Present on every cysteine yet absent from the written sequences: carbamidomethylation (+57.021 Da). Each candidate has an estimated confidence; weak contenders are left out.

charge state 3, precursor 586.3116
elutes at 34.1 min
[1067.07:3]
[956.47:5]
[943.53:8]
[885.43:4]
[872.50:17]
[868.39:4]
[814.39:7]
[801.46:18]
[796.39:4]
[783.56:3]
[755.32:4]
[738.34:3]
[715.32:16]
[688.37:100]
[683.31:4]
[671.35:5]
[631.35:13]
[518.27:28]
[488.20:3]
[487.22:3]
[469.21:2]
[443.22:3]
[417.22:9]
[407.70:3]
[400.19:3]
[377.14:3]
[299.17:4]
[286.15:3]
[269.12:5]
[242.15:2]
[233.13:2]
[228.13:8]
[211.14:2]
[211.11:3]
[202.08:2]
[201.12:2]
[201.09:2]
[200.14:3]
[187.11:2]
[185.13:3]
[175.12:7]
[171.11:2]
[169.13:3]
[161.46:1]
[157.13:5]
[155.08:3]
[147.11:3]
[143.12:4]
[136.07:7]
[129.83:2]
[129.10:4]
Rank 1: INATAEDVAAIGITNQR [99%]
Modifications: none; Molecular formula: C73H125N23O27; Calculated mass: 1755.9115 Da; Precursor mass error: +0.8 ppm; Measured neutral mass: 1755.913 Da
Peak annotations:
[1067.07:3] n/a
[956.47:5] b10
[943.53:8] y9
[885.43:4] b9
[872.50:17] y8
[868.39:4] n/a
[814.39:7] b8
[801.46:18] y7
[796.39:4] b8-H2O
[783.56:3] n/a
[755.32:4] n/a
[738.34:3] n/a
[715.32:16] b7
[688.37:100] y6
[683.31:4] n/a
[671.35:5] y6-NH3
[631.35:13] y5
[518.27:28] y4
[488.20:3] n/a
[487.22:3] n/a
[469.21:2] n/a
[443.22:3] n/a
[417.22:9] y3
[407.70:3] n/a
[400.19:3] y3-NH3
[377.14:3] n/a
[299.17:4] b3
[286.15:3] y2-NH3
[269.12:5] n/a
[242.15:2] int(VAA)
[233.13:2] n/a
[228.13:8] b2
[211.14:2] n/a
[211.11:3] b2-NH3
[202.08:2] n/a
[201.12:2] n/a
[201.09:2] int(AE)
[200.14:3] a2
[187.11:2] n/a
[185.13:3] int(AI)
[175.12:7] y1
[171.11:2] int(VA)
[169.13:3] n/a
[161.46:1] n/a
[157.13:5] int(AI-CO)
[155.08:3] n/a
[147.11:3] n/a
[143.12:4] int(VA-CO)
[136.07:7] n/a
[129.83:2] n/a
[129.10:4] n/a

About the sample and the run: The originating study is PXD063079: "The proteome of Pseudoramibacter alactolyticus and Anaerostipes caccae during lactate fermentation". Organisms in this study: Anaerostipes caccae and Pseudoramibacter alactolyticus. The sample: material: cells; time: mid-exponential phase. Protease for the digest: trypsin. Fragmentation was carried out by HCD, with Q Exactive as the instrument.